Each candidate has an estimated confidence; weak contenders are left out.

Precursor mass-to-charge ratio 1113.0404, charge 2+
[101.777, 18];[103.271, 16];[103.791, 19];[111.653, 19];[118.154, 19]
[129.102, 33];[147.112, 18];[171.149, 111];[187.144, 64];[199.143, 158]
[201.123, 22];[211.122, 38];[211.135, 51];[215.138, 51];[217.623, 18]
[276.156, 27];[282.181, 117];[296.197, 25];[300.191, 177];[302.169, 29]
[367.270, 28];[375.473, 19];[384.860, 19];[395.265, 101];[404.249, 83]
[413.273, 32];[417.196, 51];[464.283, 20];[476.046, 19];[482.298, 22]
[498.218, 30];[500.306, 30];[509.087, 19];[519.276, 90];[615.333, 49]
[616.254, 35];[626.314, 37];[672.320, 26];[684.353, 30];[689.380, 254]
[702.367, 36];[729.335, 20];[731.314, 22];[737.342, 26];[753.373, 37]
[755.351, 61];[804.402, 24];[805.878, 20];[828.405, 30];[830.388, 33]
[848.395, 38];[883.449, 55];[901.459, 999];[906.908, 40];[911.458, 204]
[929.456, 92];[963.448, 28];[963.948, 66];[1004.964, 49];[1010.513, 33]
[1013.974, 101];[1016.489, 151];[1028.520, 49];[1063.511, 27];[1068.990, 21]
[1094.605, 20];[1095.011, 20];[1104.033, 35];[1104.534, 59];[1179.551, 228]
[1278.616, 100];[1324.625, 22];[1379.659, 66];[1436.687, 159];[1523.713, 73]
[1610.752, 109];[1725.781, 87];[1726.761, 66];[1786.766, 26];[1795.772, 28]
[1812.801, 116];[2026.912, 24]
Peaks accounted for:
129.102 y1-H2O
147.112 y1
171.149 a2
187.144 internal TL-CO
199.143 b2
201.123 internal VT
215.138 internal TL
276.156 y2
282.181 b3-H2O
300.191 b3
302.169 internal TLS
395.265 b4-H2O
404.249 y3
413.273 b4
417.196 internal TLSD
482.298 b5-H2O
498.218 internal PDGID
500.306 b5
519.276 y4
615.333 b6
626.314 internal PDGIDK
684.353 b7-H2O
689.380 y6
702.367 b7
804.402 y7
805.878 y15++
828.405 b9-H2O
883.449 y8-H2O
901.459 y8
906.908 y17++
929.456 b10-H2O
963.448 y18++
1004.964 y19-H2O++
1013.974 y19++
1016.489 y9
1028.520 b11-H2O
1063.511 y20++
1104.033 precursor-H2O++
1104.534 precursor-NH3++
1179.551 y10
1278.616 y11
1324.625 b13
1379.659 y12
1436.687 y13
1523.713 y14
1610.752 y15
1725.781 y16
1795.772 y17-NH3
1812.801 y17
Peptide matches:
1. VVTLSDSSGTVYDPDGIDKEK (confidence 99%)
Monoisotopic mass: 2224.0747 Da | Precursor mass error: -3.8 ppm | Intensity explained: 80% | Cleavages seen: 19 of 20 | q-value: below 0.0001 | Observed mass: 2224.066 Da | Stretches of unproven order: G16-I17

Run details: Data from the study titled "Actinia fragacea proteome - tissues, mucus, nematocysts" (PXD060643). The sample originates from Actinia fragacea. Protease: trypsin. Measured on Q Exactive HF.